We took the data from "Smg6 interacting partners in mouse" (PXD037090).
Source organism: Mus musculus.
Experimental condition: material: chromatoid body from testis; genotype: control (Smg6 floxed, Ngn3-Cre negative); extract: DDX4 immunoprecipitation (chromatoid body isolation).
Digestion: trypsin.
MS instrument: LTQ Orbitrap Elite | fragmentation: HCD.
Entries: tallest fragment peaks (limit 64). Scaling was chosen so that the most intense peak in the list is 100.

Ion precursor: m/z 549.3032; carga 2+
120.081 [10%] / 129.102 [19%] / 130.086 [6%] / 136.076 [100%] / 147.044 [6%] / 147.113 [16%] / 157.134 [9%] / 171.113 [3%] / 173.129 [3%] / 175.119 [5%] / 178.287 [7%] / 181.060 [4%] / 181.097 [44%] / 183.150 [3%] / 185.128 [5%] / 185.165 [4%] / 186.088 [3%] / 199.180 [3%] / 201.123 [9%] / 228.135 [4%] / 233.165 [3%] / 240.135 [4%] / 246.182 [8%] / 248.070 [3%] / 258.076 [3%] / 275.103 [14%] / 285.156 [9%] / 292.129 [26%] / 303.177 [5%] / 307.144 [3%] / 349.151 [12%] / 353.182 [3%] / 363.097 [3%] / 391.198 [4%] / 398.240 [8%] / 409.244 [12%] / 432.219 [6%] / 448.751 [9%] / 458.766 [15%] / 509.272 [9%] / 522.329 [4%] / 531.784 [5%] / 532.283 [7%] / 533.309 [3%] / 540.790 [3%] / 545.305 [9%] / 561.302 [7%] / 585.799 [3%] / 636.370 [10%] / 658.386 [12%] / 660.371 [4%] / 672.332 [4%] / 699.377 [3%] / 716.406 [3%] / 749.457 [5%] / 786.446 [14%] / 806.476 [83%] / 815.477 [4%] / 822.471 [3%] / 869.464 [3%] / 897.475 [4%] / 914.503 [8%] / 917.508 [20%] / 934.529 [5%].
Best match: YQGINLYVK - confident, 99%
Modified residues: none
Chemical formula: C52H80N12O14
Error: +0.1 ppm
Matched intensity: 58%
Cleavages seen: 8 of 8
Observed mass: 1096.592 Da
Peak assignments: 147.113 y(1) +K, 246.182 y(2) +V, 409.244 y(3) +Y, 522.329 y(4) +L, 636.370 y(5) +N, 749.457 y(6) +I, 806.476 y(7) +G, 934.529 y(8) +Q, 292.129 b(2) +YQ, 349.151 b(3) +G, 129.102 y(1)-18, 130.086 y(1)-17, 917.508 y(8)-17, 275.103 b(2)-17, 672.332 b(6)-17, 540.790 prec-17^2, 171.113 int(GI), 186.088 int(QG), 228.135 int(IN), 285.156 int(GIN), 391.198 int(NLY), 398.240 int(GINL), 136.076 imm(Y)